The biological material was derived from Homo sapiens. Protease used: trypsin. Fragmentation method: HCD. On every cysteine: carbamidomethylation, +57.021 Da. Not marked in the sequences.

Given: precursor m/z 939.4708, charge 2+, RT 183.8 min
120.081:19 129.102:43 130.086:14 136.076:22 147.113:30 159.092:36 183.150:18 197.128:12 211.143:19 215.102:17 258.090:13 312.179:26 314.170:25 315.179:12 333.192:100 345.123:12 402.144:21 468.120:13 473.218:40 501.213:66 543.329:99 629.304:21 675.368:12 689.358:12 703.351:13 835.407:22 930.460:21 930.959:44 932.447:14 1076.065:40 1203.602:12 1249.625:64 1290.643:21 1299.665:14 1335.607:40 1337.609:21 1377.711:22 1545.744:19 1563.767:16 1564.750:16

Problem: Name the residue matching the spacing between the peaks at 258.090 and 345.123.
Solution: Between the peaks lies a gap of 87.033, matching serine (S), for which the residue mass is 87.032.

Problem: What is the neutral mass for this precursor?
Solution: 1876.927 Da. Working: subtract the proton mass 1.00728 from the m/z, then multiply by 2.

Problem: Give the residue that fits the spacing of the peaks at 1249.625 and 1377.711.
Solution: Difference 128.086, in line with lysine (K) (residue mass 128.095).

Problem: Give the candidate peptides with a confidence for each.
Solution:
- CPSGVKPDLSYMPIWK [almost certain]

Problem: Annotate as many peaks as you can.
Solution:
y1-H2O: 129.102
y1-NH3: 130.086
imm(Y): 136.076
y1: 147.113
imm(W): 159.092
int(PI-CO): 183.150
int(PI): 211.143
b2: 258.090
y2-H2O: 315.179
y2: 333.192
b3: 345.123
b4: 402.144
a5: 473.218
b5: 501.213
y4: 543.329
b6: 629.304
y11++: 689.358
p-H2O++: 930.460
p-NH3++: 930.959
y10: 1249.625
b12: 1335.607
y11: 1377.711
b14: 1545.744